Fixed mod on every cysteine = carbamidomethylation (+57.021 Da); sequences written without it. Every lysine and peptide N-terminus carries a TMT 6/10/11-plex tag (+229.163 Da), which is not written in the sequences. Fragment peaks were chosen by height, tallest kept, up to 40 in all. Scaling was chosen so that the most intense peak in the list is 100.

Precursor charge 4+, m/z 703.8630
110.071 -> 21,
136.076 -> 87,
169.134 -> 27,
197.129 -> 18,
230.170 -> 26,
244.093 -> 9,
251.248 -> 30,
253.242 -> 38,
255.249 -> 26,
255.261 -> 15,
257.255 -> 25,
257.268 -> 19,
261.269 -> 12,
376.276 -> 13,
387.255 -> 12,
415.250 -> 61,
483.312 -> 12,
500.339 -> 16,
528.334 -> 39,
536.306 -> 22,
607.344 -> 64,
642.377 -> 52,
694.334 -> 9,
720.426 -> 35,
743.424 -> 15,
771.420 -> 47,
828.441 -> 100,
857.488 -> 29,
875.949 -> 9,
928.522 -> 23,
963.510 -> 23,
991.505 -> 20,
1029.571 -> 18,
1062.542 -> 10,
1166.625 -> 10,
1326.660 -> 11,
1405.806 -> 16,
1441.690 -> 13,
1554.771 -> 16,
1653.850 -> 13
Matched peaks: 376.276 = y1, 536.306 = y2, 607.344 = y3, 720.426 = y4, 857.488 = y5, 928.522 = y6, 1029.571 = y7, 1166.625 = y8, 1326.660 = y9, 1441.690 = y10, 1554.771 = y11, 1653.850 = y12, 875.949 = y13^2, 415.250 = b2, 528.334 = b3, 642.377 = b4, 771.420 = b5, 828.441 = b6, 991.505 = b7, 1062.542 = b8, 387.255 = a2, 500.339 = a3, 743.424 = a5, 963.510 = a7, 169.134 = PV-CO internal, 197.129 = PV internal, 244.093 = NE internal, 110.071 = imm(H), 136.076 = imm(Y), 230.170 = cleaved tag
Likeliest peptide: GQINEGYAPVLDCHTAHIACK
P(correct): 0.99
Modified residues: only the fixed ones
Elemental formula: C116[13C]8H196N32[15N]2O36S2
Calculated monoisotopic mass: 2811.4202 Da
Bond coverage: 19 of 20
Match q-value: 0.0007

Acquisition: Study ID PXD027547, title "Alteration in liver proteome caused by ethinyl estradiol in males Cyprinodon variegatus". Sample origin: Cyprinodon variegatus. The sample: run type: fraction series; material: liver; sex: male; TMT mix: 5 ethinyl estradiol 100 ng/L pools and 5 solvent control (DMSO) pools; time: 7 days exposure. The proteins underwent trypsin digestion. MS instrument: LTQ Orbitrap Elite.